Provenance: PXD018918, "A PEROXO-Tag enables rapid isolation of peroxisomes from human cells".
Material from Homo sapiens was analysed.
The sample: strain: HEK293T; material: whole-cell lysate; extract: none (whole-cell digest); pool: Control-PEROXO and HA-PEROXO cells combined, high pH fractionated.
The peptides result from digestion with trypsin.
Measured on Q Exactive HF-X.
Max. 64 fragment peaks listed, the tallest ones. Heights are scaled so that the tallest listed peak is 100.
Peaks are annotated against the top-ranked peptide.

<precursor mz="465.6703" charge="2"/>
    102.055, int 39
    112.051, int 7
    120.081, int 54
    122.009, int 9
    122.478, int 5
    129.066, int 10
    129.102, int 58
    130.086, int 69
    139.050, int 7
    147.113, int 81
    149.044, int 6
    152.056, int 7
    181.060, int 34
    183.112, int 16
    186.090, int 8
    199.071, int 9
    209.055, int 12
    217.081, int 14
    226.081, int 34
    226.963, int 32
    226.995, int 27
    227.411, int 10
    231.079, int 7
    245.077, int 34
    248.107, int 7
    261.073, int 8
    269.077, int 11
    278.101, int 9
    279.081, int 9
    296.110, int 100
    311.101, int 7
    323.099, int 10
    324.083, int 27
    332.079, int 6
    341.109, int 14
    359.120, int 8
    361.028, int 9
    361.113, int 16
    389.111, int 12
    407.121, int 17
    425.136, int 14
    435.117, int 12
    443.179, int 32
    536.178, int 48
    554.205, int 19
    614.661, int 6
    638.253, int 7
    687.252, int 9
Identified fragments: 147.113 = y1 | 296.110 = y2 | 443.179 = y3 | 687.252 = y5 | 359.120 = b3 | 129.102 = y1-H2O | 130.086 = y1-NH3 | 279.081 = y2-NH3 | 554.205 = y4-H2O | 278.101 = y4-NH3++ | 226.081 = b2-H2O | 341.109 = b3-H2O | 102.055 = a1 | 217.081 = internal-DE-CO | 245.077 = internal-DE | 120.081 = F immonium
Plausible peptides: {"ENDEFC(mmts)K": "99%"}
Molecular formula: C37H55N9O15S2; Theoretical neutral mass: 929.3259 Da; Mass error: +0.2 ppm; Intensity explained: 58%; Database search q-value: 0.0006; Neutral mass: 929.326 Da